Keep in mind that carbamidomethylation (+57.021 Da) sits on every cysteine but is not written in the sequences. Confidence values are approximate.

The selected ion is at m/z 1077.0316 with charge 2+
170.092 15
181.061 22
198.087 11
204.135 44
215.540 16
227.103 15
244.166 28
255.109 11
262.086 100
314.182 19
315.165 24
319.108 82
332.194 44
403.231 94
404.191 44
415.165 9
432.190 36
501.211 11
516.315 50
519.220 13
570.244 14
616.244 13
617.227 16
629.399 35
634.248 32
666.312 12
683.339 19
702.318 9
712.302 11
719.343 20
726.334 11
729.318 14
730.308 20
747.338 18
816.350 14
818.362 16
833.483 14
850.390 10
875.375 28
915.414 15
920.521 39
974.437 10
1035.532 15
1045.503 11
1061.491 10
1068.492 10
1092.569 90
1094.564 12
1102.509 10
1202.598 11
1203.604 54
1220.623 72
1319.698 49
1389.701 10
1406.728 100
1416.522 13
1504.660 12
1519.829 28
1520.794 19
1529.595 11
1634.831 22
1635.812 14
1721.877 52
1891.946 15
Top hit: NM(ox)GLSDLSVQGDSGFLLAQGK (prob. 0.99)
Intensity explained: 77%; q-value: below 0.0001; Protein: Uncharacterized protein (Esi_0023_0085, D8LIW8); Location: 29-49; Order not fixed by the main ion series: N1-M2, G14-F15, G20-K21
Assignments: [(204.135, "y2"), (332.194, "y3"), (403.231, "y4"), (516.315, "y5"), (629.399, "y6"), (833.483, "y8"), (920.521, "y9"), (1035.532, "y10"), (1092.569, "y11"), (1220.623, "y12"), (1319.698, "y13"), (1406.728, "y14"), (1519.829, "y15"), (1634.831, "y16"), (1721.877, "y17"), (262.086, "b2"), (319.108, "b3"), (432.190, "b4"), (519.220, "b5"), (634.248, "b6"), (747.338, "b7"), (1061.491, "b10"), (314.182, "y3-H2O"), (315.165, "y3-NH3"), (1203.604, "y12-NH3"), (1389.701, "y14-NH3"), (198.087, "b2-CH4SO"), (255.109, "b3-CH4SO"), (415.165, "b4-NH3"), (501.211, "b5-H2O"), (616.244, "b6-H2O"), (617.227, "b6-NH3"), (683.339, "b7-CH4SO"), (729.318, "b7-H2O"), (730.308, "b7-NH3"), (816.350, "b8-H2O"), (915.414, "b9-H2O"), (719.343, "a7")]

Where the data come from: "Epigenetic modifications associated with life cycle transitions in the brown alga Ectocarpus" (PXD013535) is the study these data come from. Species of origin: Ectocarpus siliculosus. Conditions of this sample: strain: Ec32; material: histones from isolated nuclei; extract: acid-extracted histones, SDS-PAGE gel band, protease digest. The digest was prepared with trypsin. Precursors were fragmented using HCD; instrument: Q Exactive HF-X.